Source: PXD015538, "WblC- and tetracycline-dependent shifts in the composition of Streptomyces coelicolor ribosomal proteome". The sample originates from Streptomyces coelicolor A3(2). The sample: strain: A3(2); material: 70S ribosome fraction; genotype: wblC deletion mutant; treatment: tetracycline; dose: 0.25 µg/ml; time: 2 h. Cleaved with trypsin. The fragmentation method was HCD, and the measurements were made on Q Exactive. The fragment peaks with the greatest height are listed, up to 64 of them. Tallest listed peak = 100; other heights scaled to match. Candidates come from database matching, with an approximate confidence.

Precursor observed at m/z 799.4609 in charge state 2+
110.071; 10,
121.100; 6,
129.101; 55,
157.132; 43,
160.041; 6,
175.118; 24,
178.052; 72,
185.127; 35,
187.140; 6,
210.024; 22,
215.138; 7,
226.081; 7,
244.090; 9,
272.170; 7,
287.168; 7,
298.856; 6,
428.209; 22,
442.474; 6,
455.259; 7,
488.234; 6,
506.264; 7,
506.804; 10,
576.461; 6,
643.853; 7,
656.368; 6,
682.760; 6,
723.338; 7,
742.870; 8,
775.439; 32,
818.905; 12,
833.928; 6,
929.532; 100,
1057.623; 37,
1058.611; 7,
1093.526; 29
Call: ALENIKPTLEVKSR
Conf.: fairly high
Modified residues: none | Mass error: -7.9 ppm | Bonds covered: 5 of 13 | Taxon: Streptomyces coelicolor | Precursor neutral mass: 1596.907 Da
Annotated peaks:
- a2, 157.132
- y1, 175.118
- b2, 185.127
- TL-28 internal, 187.140
- TL internal, 215.138
- EN-18 internal, 226.081
- EN internal, 244.090
- b4, 428.209
- y8, 929.532
- y9, 1057.623